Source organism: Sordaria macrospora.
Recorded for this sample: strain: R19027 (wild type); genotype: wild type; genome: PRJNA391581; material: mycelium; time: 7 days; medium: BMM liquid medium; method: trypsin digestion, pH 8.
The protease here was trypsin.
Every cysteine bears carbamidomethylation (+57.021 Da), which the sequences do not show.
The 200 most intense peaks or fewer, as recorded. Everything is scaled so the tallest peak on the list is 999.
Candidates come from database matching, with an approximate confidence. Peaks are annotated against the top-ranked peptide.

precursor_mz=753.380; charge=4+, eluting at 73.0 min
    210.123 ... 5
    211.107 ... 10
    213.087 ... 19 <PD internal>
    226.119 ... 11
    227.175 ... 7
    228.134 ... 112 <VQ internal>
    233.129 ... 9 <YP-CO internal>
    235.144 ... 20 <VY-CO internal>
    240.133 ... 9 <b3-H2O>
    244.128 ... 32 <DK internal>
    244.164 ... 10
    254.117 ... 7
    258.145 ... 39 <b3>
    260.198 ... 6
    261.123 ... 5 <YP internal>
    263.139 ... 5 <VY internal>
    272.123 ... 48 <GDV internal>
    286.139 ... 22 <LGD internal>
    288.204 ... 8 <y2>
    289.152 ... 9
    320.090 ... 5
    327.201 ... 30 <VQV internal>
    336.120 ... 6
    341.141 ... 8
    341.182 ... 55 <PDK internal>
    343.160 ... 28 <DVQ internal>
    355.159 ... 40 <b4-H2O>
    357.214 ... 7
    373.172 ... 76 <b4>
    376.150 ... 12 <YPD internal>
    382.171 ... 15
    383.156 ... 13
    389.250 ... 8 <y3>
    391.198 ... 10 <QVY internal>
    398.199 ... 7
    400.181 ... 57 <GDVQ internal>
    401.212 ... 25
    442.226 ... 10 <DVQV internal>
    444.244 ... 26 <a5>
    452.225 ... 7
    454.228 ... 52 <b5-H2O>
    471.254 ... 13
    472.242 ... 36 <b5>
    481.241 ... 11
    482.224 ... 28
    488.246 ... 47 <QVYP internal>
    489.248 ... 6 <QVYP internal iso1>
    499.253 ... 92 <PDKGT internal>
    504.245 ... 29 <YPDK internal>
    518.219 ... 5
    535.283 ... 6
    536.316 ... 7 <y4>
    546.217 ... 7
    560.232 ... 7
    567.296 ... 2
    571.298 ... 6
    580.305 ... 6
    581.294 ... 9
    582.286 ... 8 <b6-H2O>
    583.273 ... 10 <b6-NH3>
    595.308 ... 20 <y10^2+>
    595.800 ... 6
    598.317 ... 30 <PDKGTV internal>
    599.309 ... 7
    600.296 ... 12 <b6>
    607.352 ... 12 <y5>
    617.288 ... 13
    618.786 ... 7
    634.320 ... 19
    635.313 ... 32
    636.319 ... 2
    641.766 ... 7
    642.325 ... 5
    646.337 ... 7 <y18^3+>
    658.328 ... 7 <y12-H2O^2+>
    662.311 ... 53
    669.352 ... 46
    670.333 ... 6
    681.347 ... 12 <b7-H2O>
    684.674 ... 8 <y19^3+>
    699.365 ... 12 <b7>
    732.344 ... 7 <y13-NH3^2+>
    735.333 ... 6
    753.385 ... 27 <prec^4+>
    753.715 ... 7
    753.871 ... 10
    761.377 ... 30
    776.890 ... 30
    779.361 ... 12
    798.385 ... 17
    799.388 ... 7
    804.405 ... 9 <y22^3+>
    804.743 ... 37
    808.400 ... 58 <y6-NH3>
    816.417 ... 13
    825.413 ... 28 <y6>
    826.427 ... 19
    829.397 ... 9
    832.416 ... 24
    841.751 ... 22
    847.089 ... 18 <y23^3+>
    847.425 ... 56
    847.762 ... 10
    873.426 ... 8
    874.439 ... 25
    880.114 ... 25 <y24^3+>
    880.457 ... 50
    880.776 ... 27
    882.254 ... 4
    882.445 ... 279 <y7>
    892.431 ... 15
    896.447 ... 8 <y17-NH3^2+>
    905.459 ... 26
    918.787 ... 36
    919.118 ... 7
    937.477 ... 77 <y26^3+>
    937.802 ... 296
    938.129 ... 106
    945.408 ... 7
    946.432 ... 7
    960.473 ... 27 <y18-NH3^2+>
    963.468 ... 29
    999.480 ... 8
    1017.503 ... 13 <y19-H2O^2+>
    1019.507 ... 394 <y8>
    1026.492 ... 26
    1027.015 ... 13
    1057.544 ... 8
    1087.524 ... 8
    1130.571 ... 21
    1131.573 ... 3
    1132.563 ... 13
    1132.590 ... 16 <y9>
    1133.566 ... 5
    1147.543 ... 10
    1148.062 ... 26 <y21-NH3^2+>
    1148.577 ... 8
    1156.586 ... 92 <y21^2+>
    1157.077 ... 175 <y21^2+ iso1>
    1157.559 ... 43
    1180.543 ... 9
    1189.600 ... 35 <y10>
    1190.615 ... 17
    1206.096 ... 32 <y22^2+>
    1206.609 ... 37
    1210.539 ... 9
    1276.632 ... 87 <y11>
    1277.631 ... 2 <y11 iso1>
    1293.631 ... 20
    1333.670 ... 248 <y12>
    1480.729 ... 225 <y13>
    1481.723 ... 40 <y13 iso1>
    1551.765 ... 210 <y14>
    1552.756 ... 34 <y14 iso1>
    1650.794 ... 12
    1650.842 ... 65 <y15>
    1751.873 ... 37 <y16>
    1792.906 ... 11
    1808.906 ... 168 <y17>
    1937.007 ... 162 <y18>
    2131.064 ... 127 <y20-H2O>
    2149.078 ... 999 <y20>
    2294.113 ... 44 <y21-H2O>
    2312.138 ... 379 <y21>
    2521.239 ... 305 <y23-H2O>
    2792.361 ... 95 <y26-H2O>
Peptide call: SLGDVQVYPDKGTVAFGSGLHGW[+31.9898]AFTIR
Est. probability: 90%
Explained intensity: 77% | Protein match: Elongation factor 2 (SMACR_00852, A0A8S9A7J5) | Species: Sordaria macrospora | Order not fixed by the main ion series: S1-L2, I27-R28